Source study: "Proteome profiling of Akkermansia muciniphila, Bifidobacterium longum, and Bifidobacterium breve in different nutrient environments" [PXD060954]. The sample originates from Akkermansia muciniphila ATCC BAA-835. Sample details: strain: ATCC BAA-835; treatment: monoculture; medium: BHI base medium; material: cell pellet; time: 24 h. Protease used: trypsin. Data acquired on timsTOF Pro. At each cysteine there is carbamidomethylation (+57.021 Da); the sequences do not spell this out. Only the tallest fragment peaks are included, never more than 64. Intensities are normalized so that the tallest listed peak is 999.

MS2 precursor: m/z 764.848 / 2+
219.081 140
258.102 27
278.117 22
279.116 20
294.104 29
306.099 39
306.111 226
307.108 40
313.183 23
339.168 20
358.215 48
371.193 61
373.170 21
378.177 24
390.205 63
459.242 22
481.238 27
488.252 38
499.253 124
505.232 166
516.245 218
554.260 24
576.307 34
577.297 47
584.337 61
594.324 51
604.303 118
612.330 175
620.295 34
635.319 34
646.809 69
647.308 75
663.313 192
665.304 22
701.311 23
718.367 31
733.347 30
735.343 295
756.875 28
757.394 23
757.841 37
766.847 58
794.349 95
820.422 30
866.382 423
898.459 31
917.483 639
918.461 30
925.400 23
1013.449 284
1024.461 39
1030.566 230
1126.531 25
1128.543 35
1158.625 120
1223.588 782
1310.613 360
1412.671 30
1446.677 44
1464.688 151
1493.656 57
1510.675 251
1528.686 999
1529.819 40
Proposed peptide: M[+15.9949]ASPLFMMVDSGAR
ID confidence: 99%
Formula: C64H105N17O20S3
Monoisotopic mass: 1527.6884 Da
Explained intensity: 62%
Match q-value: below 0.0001
Protein: DNA-directed RNA polymerase subunit beta' (rpoC, B2UQY1)
Location: 720-733
Protein's organism: Akkermansia muciniphila
Precursor neutral mass: 1527.681 Da
Order taken from the database: M1-A2, S11-R14
Peak identities:
m/z 1528.69: precursor
m/z 1223.59: y(11)
m/z 866.38: y(8)
m/z 1310.61: y(12)
m/z 735.34: y(7)
m/z 1013.45: y(9)
m/z 306.11: b(3)
m/z 516.25: b(5)
m/z 663.31: b(6)
m/z 505.23: y(5)
m/z 219.08: b(2)
m/z 604.30: y(6)
m/z 794.35: b(7)
m/z 647.31: y(12)-17^2
m/z 646.81: y(12)-18^2
m/z 390.21: y(4)
m/z 1024.46: b(9)
m/z 488.25: a(5)
m/z 635.32: a(6)
m/z 1126.53: y(10)
m/z 925.40: b(8)
m/z 278.12: a(3)
m/z 279.12: internal FM
Likely interfering peptide: ADALQLPLMTSVNR, charge 2, m/z 764.91; its peaks: b(4) 371.19, y(5) 576.31, b(6) 612.33, y(8) 917.48, y(9) 1030.57, y(10) 1158.63